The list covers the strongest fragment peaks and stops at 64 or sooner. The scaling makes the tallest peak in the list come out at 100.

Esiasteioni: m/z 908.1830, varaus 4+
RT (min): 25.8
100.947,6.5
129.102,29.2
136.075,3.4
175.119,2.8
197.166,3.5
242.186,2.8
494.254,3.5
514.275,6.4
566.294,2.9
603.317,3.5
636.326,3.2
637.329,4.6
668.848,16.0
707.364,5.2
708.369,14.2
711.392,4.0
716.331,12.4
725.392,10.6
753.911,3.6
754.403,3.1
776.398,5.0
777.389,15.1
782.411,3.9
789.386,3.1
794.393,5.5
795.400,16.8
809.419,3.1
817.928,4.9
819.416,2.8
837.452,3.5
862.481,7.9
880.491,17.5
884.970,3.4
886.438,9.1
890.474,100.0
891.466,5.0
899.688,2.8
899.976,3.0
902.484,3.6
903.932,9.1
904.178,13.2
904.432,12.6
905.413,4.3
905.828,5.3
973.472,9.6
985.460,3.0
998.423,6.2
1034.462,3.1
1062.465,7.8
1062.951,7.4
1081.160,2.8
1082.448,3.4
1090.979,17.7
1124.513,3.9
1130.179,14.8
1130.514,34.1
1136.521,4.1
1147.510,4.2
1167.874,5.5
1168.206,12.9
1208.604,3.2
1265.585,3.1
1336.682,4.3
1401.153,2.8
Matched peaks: 175.119 y1 | 514.275 y4 | 716.331 y6 | 886.438 y8 | 973.472 y9 | 1136.521 y10 | 1265.585 y11 | 998.423 y18(2+) | 1062.465 y20(2+) | 1090.979 y21(2+) | 1147.510 y22(2+) | 1081.160 y30(3+) | 1130.179 y31(3+) | 1167.874 y32(3+) | 242.186 b2 | 1336.682 b11 | 668.848 b11(2+) | 725.392 b12(2+) | 753.911 b13(2+) | 782.411 b14(2+) | 817.928 b15(2+) | 1401.153 b26(2+) | 1082.448 y21-NH3(2+) | 809.419 b15-NH3(2+) | 903.932 prec-NH3(4+) | 136.075 immonium Y | 904.178 prec-NH3(4+) M+1 | 904.432 prec-NH3(4+) M+2 | 1130.514 y31(3+) M+1 | 1168.206 y32(3+) M+1
Possible identities:
- KIFISREEFGEIGGAGEGDKEDEYSGISDTHTR (high)
Modifications: none | Chemical formula: C155H237N43O58 | Calculated monoisotopic mass: 3628.6918 Da | Precursor error: +3.1 ppm | Intensity explained: 44% | Cleavages seen: 16 of 32 | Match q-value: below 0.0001 | From protein: Binding-protein-dependent transport systems inner membrane component (Amuc_1855, B2UN58) | Stretches of unproven order: I4-E11, G16-D22, S28-D29, T30-T32

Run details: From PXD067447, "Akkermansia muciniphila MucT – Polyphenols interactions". Organism of origin: Akkermansia muciniphila ATCC BAA-835. Experimental condition: strain: MucT (ATCC BAA-835); material: cells; medium: basal medium; treatment: vehicle control; time: 12 h. Digestion protease: trypsin. Precursors were fragmented using HCD; instrument: Orbitrap Exploris 480.